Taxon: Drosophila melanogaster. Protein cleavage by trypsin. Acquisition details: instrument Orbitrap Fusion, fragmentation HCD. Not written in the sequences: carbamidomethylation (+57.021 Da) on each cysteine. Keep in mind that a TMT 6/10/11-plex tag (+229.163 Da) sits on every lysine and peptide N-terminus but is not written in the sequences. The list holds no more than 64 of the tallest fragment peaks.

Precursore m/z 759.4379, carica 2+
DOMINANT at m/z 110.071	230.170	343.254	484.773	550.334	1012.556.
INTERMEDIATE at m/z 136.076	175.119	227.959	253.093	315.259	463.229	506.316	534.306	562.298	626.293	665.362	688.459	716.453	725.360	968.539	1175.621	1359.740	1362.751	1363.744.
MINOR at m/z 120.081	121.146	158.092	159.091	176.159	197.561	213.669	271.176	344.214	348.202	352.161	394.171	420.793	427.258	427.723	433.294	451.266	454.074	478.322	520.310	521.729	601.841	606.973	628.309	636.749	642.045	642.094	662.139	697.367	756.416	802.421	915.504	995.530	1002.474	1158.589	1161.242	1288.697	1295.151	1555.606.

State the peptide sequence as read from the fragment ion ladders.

For precursor m/z 759.4379 and charge 2+: neutral mass 1516.861 Da.

y ladder, read from the C-terminal end, beginning with water plus a proton (19.018):
y1 175.119: +156.101 = R
y3 451.266: +276.147 = a gap that could be L/I + Y
y4 550.334: +99.068 = V
y5 665.362: +115.028 = D
y6 802.421: +137.059 = H
y7 915.504: +113.083 = L/I
y8 1012.556: +97.052 = P
y9 1175.621: +163.065 = Y
Whole peptide (MH+) minus the last y ion: 342.25 = L/I with the terminal +229.16

b-ion series, N-terminus onward, starting at 1.007 (a proton):
b1 343.254: +342.247 = L/I with the terminal +229.16
b2 506.316: +163.062 = Y
b4 716.453: +210.137 = a gap that could be L/I + P
b6 968.539: +252.086 = a gap that could be D + H

These steps get as far as LYPLHDV<276.147>R, leaving the gaps open. L = Leu or Ile.

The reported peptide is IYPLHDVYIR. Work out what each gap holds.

276.147 = YI (calculated 276.147)
Calculated mass 1516.860 Da; observed 1516.861 Da.

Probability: 99%
Marked peaks:
* 230.170 = cleaved tag
* 484.773 = b6(2+)
* 550.334 = y4
* 343.254 = b1
* 110.071 = Imm-H
* 1012.556 = y8
* 506.316 = b2
* 175.119 = y1
* 315.259 = a1
* 1175.621 = y9
* 716.453 = b4
* 253.093 = internal HD
* 968.539 = b6
* 725.360 = internal PLHDVY
* 534.306 = b7(2+)
* 463.229 = internal PLHD
* 665.362 = y5
* 688.459 = a4
* 136.076 = Imm-Y
* 562.298 = internal PLHDV
* 802.421 = y6
* 478.322 = a2
* 352.161 = internal HDV
* 451.266 = y3
* 915.504 = y7
* 427.258 = b5(2+)
* 1158.589 = y9-NH3
* 995.530 = y8-NH3
* 348.202 = internal PLH
* 158.092 = y1-NH3
* 271.176 = y2-NH3